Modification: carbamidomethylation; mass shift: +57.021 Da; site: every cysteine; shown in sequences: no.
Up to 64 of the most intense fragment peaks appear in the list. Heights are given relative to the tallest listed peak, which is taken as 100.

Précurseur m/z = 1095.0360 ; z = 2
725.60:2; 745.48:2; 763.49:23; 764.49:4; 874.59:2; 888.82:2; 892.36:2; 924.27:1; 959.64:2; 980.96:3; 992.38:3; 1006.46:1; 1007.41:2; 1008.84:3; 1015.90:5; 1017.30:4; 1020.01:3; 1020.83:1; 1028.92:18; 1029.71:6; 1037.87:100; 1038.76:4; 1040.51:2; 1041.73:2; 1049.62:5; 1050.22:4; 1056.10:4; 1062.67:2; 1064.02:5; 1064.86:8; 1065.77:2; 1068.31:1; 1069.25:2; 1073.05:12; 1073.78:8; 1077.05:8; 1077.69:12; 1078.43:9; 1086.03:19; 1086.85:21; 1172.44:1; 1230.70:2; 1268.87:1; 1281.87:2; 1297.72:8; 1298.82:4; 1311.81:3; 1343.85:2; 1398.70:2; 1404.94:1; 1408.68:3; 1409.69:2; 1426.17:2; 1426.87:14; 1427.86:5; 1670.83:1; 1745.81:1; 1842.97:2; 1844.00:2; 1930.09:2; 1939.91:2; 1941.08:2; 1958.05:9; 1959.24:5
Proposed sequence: unassigned

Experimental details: Organism(s): Homo sapiens. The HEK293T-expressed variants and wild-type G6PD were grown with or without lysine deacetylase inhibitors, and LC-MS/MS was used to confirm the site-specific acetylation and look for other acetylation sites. Sample details: strain: HEK293T; material: Flag-immunopurified G6PD from cells; genotype: G6PD site-specific acetyl-lysine K403; extract: in-gel trypsin digest of G6PD band. Peptides were produced with trypsin as the protease. Note that the data were acquired on LTQ Orbitrap with CID fragmentation. Fragment m/z values are accurate only to about 0.5.